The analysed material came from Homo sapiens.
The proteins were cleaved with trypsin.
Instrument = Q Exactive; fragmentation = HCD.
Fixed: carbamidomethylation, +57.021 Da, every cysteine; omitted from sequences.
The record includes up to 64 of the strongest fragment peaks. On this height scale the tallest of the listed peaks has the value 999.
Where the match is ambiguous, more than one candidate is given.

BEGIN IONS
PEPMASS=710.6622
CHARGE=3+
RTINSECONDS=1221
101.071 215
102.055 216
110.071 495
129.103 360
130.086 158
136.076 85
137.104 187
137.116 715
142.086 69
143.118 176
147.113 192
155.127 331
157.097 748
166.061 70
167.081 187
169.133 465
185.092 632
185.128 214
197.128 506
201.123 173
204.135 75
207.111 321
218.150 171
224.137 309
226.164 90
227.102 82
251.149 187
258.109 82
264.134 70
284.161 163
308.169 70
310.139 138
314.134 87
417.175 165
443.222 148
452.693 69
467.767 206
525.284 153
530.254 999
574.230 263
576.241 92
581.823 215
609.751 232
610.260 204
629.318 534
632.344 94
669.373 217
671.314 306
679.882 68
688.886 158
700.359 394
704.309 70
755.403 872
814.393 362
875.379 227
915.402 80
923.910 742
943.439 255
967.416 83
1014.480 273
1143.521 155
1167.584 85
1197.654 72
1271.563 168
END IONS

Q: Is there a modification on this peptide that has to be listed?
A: Affirmative: a heavy SILAC label on R20.

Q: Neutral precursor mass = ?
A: 2128.965 Da, obtained as 3 × (m/z − 1.00728).

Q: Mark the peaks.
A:
185.128 y(1)
443.222 y(4)
530.254 y(5)
629.318 y(6)
700.359 y(7)
814.393 y(8)
943.439 y(9)
1014.480 y(10)
1143.521 y(11)
1271.563 y(12)
875.379 y(16)(2+)
923.910 y(17)(2+)
967.416 y(18)(2+)
197.128 b(2)
284.161 b(3)
915.402 y(17)-NH3(2+)
169.133 a(2)
310.139 PPD internal
576.241 PPDEH internal
101.071 imm. Q
102.055 imm. E
110.071 imm. H

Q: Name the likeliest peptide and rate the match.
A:
1. VPSPPDEHQEAENAVSSGNR(+10.01)	confident

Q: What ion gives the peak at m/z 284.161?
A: The signal at m/z 284.161 corresponds to b(3), namely the first 3 residues (VPS), charge 1+.

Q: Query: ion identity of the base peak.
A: m/z 530.254 = y(5); the last 5 residues (SSGNR), charge 1+.

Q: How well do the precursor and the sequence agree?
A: Against the calculated m/z of 710.6622, the error is -0.1 ppm.

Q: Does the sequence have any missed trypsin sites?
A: No.